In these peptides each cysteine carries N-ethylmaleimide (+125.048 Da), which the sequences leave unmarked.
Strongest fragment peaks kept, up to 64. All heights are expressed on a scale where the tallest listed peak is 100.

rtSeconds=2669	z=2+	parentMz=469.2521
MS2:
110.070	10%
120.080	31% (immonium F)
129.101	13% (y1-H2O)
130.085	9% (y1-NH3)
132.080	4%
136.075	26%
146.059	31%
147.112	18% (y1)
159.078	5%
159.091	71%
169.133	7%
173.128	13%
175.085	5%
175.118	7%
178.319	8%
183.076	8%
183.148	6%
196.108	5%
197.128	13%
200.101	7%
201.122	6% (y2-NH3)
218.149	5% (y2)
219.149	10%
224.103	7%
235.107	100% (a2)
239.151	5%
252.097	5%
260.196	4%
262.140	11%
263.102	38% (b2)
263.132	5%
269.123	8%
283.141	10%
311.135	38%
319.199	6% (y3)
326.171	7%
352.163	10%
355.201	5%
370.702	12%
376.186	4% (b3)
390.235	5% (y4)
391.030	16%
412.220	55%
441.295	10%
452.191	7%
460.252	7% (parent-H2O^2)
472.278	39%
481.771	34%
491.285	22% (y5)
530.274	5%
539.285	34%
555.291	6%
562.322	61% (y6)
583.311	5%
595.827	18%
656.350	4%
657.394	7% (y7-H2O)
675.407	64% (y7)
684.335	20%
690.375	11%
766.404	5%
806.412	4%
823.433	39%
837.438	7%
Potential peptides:
1. DFLATATAK | 99%
Modifications: none
Calculated mass: 936.4916 Da
Bonds covered: 7 of 8

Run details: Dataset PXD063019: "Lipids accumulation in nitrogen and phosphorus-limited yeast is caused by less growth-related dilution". The study's record names Yarrowia lipolytica and Rhodotorula toruloides. Digestion enzyme: trypsin. Method used for fragmentation: HCD.